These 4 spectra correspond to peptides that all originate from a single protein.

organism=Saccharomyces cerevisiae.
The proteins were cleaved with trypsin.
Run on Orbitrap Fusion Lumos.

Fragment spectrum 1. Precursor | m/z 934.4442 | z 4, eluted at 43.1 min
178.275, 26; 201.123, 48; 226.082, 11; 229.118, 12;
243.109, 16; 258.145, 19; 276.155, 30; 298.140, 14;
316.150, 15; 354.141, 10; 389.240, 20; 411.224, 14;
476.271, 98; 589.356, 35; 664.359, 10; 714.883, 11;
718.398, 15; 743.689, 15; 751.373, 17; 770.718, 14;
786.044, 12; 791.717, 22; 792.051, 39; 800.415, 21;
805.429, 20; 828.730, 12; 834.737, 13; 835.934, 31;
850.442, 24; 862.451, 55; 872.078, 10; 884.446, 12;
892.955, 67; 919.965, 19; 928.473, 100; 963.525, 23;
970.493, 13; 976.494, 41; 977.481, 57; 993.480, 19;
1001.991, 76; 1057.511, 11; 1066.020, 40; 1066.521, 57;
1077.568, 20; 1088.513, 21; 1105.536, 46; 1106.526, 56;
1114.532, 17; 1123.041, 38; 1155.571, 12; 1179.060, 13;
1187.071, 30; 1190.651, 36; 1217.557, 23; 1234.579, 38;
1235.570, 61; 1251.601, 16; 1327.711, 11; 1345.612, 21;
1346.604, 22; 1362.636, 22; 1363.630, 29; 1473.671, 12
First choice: DISIANHVINIHTGNANAM(+15.99)QNQQEENGSEISIEK - almost certain
Annotated peaks: 201.123 is a2, 229.118 is b2, 243.109 is int(QN), 258.145 is y2-H2O, 276.155 is y2, 298.140 is b3-H2O, 316.150 is b3, 389.240 is y3, 411.224 is b4-H2O, 476.271 is y4, 589.356 is y5, 664.359 is b12++, 714.883 is b13++, 718.398 is y6, 751.373 is b7, 791.717 is b22+++, 792.051 is b22+++ iso1, 800.415 is b15++, 805.429 is y7, 835.934 is b16++, 850.442 is b8, 862.451 is y8, 884.446 is b17-NH3++, 892.955 is b17++, 919.965 is b18-NH3++, 928.473 is b18++, 963.525 is b9, 976.494 is y9, 993.480 is b19-NH3++, 1001.991 is b19++, 1057.511 is b20-NH3++, 1066.020 is b20++, 1066.521 is b20++ iso1, 1077.568 is b10, 1088.513 is y10-NH3, 1105.536 is y10, 1114.532 is b21-NH3++, 1123.041 is b21++, 1187.071 is b22++, 1190.651 is b11, 1217.557 is y11-NH3, 1234.579 is y11, 1327.711 is b12, 1345.612 is y12-NH3, 1362.636 is y12, 1363.630 is y12 iso1, 1473.671 is y13-NH3

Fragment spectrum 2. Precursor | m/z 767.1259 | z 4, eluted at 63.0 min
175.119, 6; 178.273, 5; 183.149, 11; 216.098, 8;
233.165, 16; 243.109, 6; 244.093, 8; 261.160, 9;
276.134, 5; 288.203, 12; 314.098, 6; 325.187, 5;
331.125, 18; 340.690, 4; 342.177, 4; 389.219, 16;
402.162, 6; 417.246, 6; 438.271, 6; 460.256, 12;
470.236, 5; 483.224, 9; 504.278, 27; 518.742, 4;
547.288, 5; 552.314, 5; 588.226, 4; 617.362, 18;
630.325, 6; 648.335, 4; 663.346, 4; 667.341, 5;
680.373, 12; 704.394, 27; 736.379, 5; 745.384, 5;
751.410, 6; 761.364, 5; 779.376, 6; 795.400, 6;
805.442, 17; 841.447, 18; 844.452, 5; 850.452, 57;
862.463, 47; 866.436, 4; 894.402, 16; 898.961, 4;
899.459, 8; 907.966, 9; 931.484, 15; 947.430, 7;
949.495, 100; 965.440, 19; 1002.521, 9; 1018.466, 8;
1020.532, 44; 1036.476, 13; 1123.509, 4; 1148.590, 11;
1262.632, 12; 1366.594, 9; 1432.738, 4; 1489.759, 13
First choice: LFQASTMDAASQDPIGGLNQASGTSLSEIR - almost certain
Annotated peaks: 175.119 is y1, 216.098 is int(SQ), 233.165 is a2, 243.109 is int(NQ), 244.093 is int(QD), 261.160 is b2, 276.134 is int(FQ), 288.203 is y2, 325.187 is int(PIGG), 331.125 is int(SQD), 342.177 is int(GGLN), 389.219 is b3, 402.162 is int(ASQD), 417.246 is y3, 438.271 is int(PIGGL), 460.256 is b4, 504.278 is y4, 547.288 is b5, 552.314 is int(PIGGLN), 617.362 is y5, 630.325 is b6-H2O, 648.335 is b6, 704.394 is y6, 736.379 is y15-H2O++, 745.384 is y15++, 761.364 is b7-H2O, 779.376 is b7, 805.442 is y7, 841.447 is y17-H2O++, 844.452 is y8-H2O, 850.452 is y17++, 862.463 is y8, 894.402 is b8, 898.961 is y18-H2O++, 899.459 is y18-NH3++, 907.966 is y18++, 931.484 is y9-H2O, 947.430 is b9-H2O, 949.495 is y9, 965.440 is b9, 1002.521 is y10-H2O, 1018.466 is b10-H2O, 1020.532 is y10, 1036.476 is b10, 1123.509 is b11, 1148.590 is y11, 1262.632 is y12, 1366.594 is b13, 1432.738 is y14, 1489.759 is y15

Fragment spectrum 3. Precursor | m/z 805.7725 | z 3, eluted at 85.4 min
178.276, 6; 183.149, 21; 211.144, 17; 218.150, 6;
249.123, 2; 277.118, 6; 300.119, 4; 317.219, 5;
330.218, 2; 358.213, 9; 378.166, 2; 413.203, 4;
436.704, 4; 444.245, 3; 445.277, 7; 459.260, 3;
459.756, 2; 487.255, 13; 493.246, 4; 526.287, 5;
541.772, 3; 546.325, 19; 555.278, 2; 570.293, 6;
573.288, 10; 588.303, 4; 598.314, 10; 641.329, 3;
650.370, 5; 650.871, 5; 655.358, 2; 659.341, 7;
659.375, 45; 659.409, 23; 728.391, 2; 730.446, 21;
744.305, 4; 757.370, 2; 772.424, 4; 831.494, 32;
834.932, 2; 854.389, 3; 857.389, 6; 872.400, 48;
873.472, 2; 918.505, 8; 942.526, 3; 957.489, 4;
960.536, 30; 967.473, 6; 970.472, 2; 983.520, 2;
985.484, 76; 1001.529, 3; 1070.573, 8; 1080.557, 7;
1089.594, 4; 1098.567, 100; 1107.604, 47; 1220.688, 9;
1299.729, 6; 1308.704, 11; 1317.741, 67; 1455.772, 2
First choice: KLSDEPSDIIPLFETAITQVAK - almost certain
Annotated peaks: 183.149 is int(IP-CO), 211.144 is int(IP), 218.150 is y2, 249.123 is int(FE-CO), 277.118 is int(FE), 300.119 is int(PSD), 317.219 is y3, 358.213 is int(PLF), 378.166 is int(FET), 413.203 is int(PSDI), 436.704 is b8++, 444.245 is b4, 445.277 is y4, 487.255 is int(PLFE), 493.246 is b9++, 526.287 is int(PSDII), 546.325 is y5, 555.278 is b5-H2O, 573.288 is b5, 588.303 is int(PLFET), 598.314 is b11++, 650.370 is y12-H2O++, 650.871 is y12-H2O++ iso1, 659.341 is int(PLFETA), 659.375 is y12++, 659.409 is y6, 728.391 is b13++, 730.446 is y7, 757.370 is b7, 831.494 is y8, 854.389 is b8-H2O, 872.400 is b8, 942.526 is y9-H2O, 957.489 is a9, 960.536 is y9, 967.473 is b9-H2O, 985.484 is b9, 1070.573 is a10, 1080.557 is b10-H2O, 1089.594 is y10-H2O, 1098.567 is b10, 1107.604 is y10, 1220.688 is y11, 1299.729 is y12-H2O, 1308.704 is b12, 1317.741 is y12, 1455.772 is b13

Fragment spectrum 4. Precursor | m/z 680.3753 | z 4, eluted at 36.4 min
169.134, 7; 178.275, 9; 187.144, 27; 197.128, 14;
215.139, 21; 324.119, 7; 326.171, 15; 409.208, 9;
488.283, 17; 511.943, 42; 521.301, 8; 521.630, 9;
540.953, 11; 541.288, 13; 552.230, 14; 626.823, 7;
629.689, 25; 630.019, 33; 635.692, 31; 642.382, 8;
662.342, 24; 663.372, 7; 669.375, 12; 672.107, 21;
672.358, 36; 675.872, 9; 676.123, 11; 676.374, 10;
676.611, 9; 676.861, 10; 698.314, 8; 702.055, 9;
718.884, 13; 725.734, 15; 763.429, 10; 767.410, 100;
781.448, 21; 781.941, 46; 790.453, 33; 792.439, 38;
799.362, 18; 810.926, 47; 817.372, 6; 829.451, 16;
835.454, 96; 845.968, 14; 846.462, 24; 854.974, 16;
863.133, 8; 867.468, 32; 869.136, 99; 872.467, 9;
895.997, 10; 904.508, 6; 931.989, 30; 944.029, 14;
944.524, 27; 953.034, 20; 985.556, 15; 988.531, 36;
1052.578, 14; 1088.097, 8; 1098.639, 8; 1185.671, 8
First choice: ITESLAKLELSPIAQERHVDEAIR - almost certain
Annotated peaks: 187.144 is a2, 197.128 is b2-H2O, 215.139 is b2, 326.171 is b3-H2O, 488.283 is y4, 511.943 is y13+++, 540.953 is y14+++, 541.288 is y14+++ iso1, 626.823 is y10++, 662.342 is y11++, 675.872 is precursor-H2O++++, 676.123 is precursor-NH3++++, 676.374 is precursor-NH3++++ iso1, 702.055 is y18+++, 718.884 is y12++, 725.734 is y19+++, 763.429 is y20+++, 767.410 is y13++, 792.439 is y21+++, 810.926 is y14++, 835.454 is y22+++, 867.468 is y15++, 869.136 is y23+++, 931.989 is y16++, 985.556 is b9, 988.531 is y17++, 1052.578 is y18++, 1088.097 is y19++, 1098.639 is b10, 1185.671 is b11

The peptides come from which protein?
Minichromosome maintenance protein 5 (MCM5, P29496).

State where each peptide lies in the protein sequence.
KLSDEPSDIIPLFETAITQVAK (78-99), DISIANHVINIHTGNANAMQNQQEENGSEISIEK (565-598), ITESLAKLELSPIAQERHVDEAIR (659-682), LFQASTMDAASQDPIGGLNQASGTSLSEIR (683-712).

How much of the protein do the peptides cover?
Of the 775 residues in the protein, the peptides cover 110, or 14%.